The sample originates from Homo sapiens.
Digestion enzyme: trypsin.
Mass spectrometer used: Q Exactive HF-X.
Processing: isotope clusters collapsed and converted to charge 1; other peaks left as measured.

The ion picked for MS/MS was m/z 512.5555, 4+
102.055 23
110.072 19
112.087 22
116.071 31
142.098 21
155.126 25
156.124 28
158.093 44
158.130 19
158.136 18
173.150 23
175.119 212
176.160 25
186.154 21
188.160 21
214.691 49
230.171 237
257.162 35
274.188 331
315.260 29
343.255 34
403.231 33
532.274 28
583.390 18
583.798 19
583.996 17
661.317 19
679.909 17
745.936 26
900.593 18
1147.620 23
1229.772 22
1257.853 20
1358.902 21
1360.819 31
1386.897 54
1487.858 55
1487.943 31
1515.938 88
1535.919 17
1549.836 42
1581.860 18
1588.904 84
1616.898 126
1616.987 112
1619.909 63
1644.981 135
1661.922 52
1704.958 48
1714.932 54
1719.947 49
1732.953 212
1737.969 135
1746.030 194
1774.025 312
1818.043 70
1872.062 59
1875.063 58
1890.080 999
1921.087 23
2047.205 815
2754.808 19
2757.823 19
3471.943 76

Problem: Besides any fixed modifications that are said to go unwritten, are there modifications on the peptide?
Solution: Yes, the peptide bears a TMT 6/10/11-plex tag on the N-terminus, a TMT 6/10/11-plex tag on K3 and a TMT 6/10/11-plex tag on K5.

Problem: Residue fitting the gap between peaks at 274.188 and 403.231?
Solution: The distance between the peaks is 129.043, which fits the residue mass of glutamate (E), 129.043.

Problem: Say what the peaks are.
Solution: y1 +R at 175.119; y2 +V at 274.188; y3 +E at 403.231; y4 +E at 532.274; y5 +E at 661.317; y7 +K(tmt)E at 1147.620; y10 +AK(tmt)E at 1704.958; b1 +(tmt)-L at 343.255; b4 +AK(tmt)E at 900.593; b5 +K(tmt) at 1257.853; b6 +E at 1386.897; b7 +E at 1515.938; b8 +E at 1644.981; b9 +E at 1774.025; y1-17 at 158.093; y2-17 at 257.162; y9-17 at 1616.898; a1 at 315.260; a6 at 1358.902; a7 at 1487.943; a8 at 1616.987; a9 at 1746.030; parent at 2047.205; immonium E at 102.055; immonium R-17 at 112.087; cleaved tag at 230.171

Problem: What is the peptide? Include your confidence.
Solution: (tmt)-LAK(tmt)EK(tmt)EEEEVR
Estimated probability: 99%
Not ruled out: none in contention